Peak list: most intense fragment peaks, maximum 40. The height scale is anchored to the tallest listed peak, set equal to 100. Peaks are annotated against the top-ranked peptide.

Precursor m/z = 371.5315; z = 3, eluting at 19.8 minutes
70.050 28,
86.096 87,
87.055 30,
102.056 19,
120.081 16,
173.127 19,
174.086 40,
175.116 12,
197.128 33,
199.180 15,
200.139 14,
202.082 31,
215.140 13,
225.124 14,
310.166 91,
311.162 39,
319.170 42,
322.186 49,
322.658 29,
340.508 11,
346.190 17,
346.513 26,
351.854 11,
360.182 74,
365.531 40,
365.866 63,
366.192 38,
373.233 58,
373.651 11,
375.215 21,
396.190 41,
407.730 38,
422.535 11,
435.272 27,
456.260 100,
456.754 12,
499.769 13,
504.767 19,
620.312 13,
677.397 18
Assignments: y7^2 at 456.260, immonium L/I at 86.096, y2 at 322.186, parent-18^3 at 365.531, a2 at 174.086, y6^2 at 407.730, b2 at 202.082, a1 at 87.055, y3 at 435.272, immonium E at 102.056, y5 at 677.397, immonium F at 120.081, y8^2 at 499.769, y1 at 175.116
Ranking:
#1 NSPHLEIFR (0.99)
Modifications: none; Chemical formula: C50H77N15O14; Theoretical neutral mass: 1111.5774 Da; Cleavages seen: 7 of 8; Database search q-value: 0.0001; From protein: Chaperone protein HtpG (htpG, G4SUC0); Measured neutral mass: 1111.573 Da

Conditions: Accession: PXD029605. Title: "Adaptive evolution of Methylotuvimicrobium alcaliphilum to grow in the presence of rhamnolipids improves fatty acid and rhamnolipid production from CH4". Sampled organism(s): Methylotuvimicrobium alcaliphilum 20Z. The sample: material: cells; medium: Pi medium with methane. Digestion of the proteins employed trypsin. Spectra from 6550 iFunnel Q-TOF LC/MS.